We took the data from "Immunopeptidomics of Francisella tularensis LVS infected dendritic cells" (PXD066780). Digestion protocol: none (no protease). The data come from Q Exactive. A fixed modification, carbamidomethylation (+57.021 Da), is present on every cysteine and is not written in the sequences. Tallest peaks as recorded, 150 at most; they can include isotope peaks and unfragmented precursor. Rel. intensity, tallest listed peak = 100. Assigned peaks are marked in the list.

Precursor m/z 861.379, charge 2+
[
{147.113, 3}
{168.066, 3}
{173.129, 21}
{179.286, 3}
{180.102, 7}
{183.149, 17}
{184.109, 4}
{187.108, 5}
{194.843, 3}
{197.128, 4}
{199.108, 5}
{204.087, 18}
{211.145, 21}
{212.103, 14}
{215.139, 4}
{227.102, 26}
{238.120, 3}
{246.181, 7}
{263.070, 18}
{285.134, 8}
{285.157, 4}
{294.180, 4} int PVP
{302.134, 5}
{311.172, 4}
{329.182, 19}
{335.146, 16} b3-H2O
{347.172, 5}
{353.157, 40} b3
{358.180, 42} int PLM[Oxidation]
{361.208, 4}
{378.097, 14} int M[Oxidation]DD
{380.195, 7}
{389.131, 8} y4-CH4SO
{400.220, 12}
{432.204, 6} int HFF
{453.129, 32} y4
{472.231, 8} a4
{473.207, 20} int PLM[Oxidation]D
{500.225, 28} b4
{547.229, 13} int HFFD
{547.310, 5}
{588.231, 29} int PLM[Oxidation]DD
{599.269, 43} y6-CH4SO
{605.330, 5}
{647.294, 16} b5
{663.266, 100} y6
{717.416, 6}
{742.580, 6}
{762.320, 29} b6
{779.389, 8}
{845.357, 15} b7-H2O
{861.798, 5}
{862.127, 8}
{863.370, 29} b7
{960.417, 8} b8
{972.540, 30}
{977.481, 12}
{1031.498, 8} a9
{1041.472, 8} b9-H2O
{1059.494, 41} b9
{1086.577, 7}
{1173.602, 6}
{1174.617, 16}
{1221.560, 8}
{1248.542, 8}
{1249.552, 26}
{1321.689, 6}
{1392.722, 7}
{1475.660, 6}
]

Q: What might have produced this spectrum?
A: SQHFFDTPVPLM[Oxidation]DDG, probability 0.99

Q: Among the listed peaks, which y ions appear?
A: y4 and y6.

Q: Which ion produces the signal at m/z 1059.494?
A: The peak at m/z 1059.494 belongs to b9, i.e. the first 9 residues (SQHFFDTPV), charge 1+.

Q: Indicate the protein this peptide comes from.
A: Syntaxin-16 (Stx16, Q8BVI5, Mus musculus), residues 195 to 209.